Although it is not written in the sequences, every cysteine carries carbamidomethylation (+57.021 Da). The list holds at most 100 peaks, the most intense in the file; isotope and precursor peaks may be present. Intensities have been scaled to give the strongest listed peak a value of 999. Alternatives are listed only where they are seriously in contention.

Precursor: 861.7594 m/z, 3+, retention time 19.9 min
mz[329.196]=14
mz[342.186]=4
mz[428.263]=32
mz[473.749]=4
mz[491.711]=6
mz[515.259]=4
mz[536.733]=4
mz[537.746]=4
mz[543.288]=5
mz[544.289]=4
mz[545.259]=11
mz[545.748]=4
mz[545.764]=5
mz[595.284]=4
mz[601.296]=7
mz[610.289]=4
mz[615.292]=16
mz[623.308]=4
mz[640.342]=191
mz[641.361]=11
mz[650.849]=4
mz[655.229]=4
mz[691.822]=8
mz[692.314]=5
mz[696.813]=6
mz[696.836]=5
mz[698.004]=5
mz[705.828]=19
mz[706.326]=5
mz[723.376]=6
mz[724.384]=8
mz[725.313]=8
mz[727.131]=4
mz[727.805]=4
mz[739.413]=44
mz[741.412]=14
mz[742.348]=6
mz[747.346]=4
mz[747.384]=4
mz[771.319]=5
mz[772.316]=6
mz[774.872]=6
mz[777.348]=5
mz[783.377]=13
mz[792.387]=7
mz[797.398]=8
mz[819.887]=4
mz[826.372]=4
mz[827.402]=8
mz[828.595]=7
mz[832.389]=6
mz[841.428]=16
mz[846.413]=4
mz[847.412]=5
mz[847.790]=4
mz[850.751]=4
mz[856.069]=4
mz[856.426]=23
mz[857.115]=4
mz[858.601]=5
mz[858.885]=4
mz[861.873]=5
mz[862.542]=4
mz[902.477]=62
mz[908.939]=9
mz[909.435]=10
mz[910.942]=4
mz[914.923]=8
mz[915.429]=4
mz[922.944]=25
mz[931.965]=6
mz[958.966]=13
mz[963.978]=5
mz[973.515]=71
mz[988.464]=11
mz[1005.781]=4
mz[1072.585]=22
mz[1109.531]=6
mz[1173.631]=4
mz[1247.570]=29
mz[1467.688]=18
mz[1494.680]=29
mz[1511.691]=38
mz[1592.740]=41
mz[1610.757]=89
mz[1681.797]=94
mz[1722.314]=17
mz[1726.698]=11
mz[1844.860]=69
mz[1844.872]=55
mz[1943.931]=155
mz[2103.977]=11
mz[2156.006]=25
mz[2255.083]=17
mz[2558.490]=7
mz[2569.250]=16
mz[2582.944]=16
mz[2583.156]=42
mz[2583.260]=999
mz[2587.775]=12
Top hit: KTHIQDNHDGTYTVAYVPDVPGR, probability 99%
Modifications: none
Molecular formula: C113H171N33O37
Theoretical neutral mass: 2582.2514 Da
Intensity explained: 79%
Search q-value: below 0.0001
Species: Mus musculus
Measured neutral mass: 2582.256 Da
Assignments: y3 at 329.196 | y4 at 428.263 | y5 at 543.288 | b9++ at 545.259 | b9++ isotope at 545.764 | b11-H2O++ at 615.292 | y6 at 640.342 | b12-H2O++ at 696.813 | b12++ at 705.828 | b12++ isotope at 706.326 | b6 at 723.376 | y7 at 739.413 | b13-H2O++ at 747.346 | y8 at 902.477 | b16++ at 922.944 | y9 at 973.515 | y18++ at 988.464 | y10 at 1072.585 | y11 at 1173.631 | b11 at 1247.570 | b13-NH3 at 1494.680 | b13 at 1511.691 | b14-H2O at 1592.740 | b14 at 1610.757 | b15 at 1681.797 | b16 at 1844.860 | b17 at 1943.931 | y19 at 2103.977 | b19 at 2156.006 | b20 at 2255.083 | prec at 2583.260

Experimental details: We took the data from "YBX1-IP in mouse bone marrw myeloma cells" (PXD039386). organism=Mus musculus. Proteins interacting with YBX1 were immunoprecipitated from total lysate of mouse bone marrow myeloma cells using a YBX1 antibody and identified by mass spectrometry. Cell lysis, YBX1 immunoprecipitation, SDS-PAGE, in-gel reduction (DTT), alkylation (iodoacetamide) and trypsin digestion, peptide extraction with acetonitrile/formic acid; LC-MS/MS on Q Exactive HF. Experimental condition: material: bone marrow myeloma cells; treatment: immunoprecipitation with anti-YBX1 antibody; extract: YBX1 immunoprecipitate, in-gel trypsin digest. The peptides come from proteins digested with trypsin. The spectra come from Q Exactive HF, and fragmentation was by CID.